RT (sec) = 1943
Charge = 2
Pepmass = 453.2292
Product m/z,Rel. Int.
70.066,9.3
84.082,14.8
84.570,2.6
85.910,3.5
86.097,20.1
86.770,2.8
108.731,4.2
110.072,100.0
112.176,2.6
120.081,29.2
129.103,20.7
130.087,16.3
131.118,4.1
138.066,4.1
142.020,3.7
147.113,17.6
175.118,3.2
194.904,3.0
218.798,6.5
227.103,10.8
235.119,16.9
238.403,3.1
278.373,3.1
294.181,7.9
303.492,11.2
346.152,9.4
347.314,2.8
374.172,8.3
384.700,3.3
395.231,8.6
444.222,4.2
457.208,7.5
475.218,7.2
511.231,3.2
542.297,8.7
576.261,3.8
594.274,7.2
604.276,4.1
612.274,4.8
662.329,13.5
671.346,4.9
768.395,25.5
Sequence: HPEFTFK, 0.99
Molecular formula: C44H60N10O11
Calculated mass: 904.4443 Da
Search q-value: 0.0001
Protein match: LD24679p (Ar5, Q9VHX4)
Protein positions: 318-324
Species: Drosophila melanogaster
Measured neutral mass: 904.444 Da
Residues the ladder does not order: none
Identified fragments:
* 110.072 = H immonium
* 120.081 = F immonium
* 768.395 = y6
* 129.103 = y1-18
* 147.113 = y1
* 235.119 = b2
* 130.087 = y1-17
* 84.082 = K-17 immonium
* 227.103 = int PE
* 346.152 = b3-18
* 70.066 = P immonium
* 542.297 = y4
* 395.231 = y3
* 374.172 = int PEF
* 294.181 = y2
* 475.218 = int PEFT
* 594.274 = b5-18
* 671.346 = y5
* 612.274 = b5
* 444.222 = precursor-18^2
* 384.700 = y6^2
* 511.231 = b4

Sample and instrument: Taxon: Drosophila melanogaster. Experimental condition: material: cultured cells; medium: Schneider's Drosophila medium; time: 48 h. The digest was prepared with trypsin. Setup: Q Exactive HF, HCD.